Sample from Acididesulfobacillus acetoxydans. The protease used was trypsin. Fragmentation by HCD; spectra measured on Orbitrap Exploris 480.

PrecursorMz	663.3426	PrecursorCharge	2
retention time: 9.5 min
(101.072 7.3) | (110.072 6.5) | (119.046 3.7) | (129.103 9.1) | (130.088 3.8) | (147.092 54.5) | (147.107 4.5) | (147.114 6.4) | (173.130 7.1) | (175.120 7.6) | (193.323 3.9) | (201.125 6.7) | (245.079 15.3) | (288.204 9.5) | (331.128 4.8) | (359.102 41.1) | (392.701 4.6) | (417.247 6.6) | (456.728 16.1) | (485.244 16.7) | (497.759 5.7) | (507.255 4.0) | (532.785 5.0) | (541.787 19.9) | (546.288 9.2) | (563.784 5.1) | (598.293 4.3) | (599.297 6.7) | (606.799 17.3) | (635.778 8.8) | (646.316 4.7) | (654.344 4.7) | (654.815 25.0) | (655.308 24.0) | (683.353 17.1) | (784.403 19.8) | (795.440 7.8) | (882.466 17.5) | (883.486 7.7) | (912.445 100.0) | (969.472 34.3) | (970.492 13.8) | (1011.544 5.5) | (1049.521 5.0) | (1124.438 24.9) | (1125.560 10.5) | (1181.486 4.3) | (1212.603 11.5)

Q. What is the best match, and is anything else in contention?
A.
- ISDQSSYRIEK [confident, 99%]

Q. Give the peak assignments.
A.
101.072	imm(Q)
129.103	y1-H2O
130.088	y1-NH3
147.114	y1
173.130	a2
201.125	b2
598.293	y10-NH3^2
606.799	y10^2
654.344	precursor-H2O^2
795.440	y6
882.466	y7
1125.560	y9
1212.603	y10

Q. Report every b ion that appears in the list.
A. b2.

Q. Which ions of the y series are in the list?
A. y1, y6, y7, y9 and y10.